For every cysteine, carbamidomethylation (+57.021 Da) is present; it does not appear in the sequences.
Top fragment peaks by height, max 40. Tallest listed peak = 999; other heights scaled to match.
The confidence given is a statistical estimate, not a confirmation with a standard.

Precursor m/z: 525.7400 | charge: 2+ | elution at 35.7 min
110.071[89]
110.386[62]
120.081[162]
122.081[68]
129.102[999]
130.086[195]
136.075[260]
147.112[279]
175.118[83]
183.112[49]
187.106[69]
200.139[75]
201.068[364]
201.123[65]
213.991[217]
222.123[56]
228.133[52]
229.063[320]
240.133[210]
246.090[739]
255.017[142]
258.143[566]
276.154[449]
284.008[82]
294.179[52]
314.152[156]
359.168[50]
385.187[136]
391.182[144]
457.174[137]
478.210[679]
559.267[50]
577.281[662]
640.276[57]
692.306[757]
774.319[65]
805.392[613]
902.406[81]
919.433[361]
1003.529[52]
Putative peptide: MNLDVSDEK (prob. 0.99)
Elemental formula: C42H71N11O18S
Calculated monoisotopic mass: 1049.4699 Da
Mass error: -4.3 ppm
Intensity explained: 74%
Protein: RWD domain-containing protein 2B (RWDD2B, P57060)
Position in protein: 89-97
Organism: Homo sapiens
Observed mass: 1049.465 Da
Ion assignments: y1 at 147.112 | y2 at 276.154 | y3 at 391.182 | y4 at 478.210 | y5 at 577.281 | y6 at 692.306 | y7 at 805.392 | y8 at 919.433 | b2 at 246.090 | y1-H2O at 129.102 | y1-NH3 at 130.086 | y2-H2O at 258.143 | y5-H2O at 559.267 | y8-NH3 at 902.406 | b2-NH3 at 229.063 | b4-NH3 at 457.174 | int(VS) at 187.106 | int(NL-CO) at 200.139 | int(NL) at 228.133

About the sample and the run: Sampled organism(s): Homo sapiens. MS/MS fragmentation: HCD.